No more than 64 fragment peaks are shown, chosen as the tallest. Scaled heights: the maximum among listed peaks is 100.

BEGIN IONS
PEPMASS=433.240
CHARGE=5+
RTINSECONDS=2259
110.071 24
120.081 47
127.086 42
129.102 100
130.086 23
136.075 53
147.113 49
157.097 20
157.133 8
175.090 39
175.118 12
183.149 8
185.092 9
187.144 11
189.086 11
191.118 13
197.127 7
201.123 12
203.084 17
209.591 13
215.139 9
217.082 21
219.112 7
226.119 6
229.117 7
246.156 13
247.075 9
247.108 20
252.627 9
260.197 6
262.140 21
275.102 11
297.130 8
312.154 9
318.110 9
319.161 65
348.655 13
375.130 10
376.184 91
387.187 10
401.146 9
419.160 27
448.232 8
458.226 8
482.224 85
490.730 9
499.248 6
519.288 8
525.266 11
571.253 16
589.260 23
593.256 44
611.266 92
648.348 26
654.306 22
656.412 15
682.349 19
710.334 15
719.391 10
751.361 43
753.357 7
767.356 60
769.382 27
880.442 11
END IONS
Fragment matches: 175.118 y_1, 656.412 y_6, 348.655 b_6^2, 490.730 b_9^2, 482.224 b_9-17^2, 110.071 Imm-H
What it could be:
1. RSHAEDLGNLEGVKPAVLTR (0.60)
Neutral mass: 2161.164 Da
Probable second peptide in the scan: AMDTLGVEYGDK (3+, m/z 433.54): 147.113 y_1, 203.084 b_2, 262.140 y_2, 318.110 b_3, 319.161 y_3, 419.160 b_4, 611.266 y_5, 710.334 y_6, 767.356 y_7, 880.442 y_8

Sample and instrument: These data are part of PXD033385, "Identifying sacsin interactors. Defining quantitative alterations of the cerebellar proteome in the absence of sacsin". Organisms in this study: Homo sapiens and Mus musculus. Sample details: strain: C57BL/6; material: cerebellum; genotype: wild type; extract: whole tissue lysate (8 M urea); method: Orbitrap Exploris 480. The enzyme used for digestion was trypsin. MS/MS fragmentation: HCD.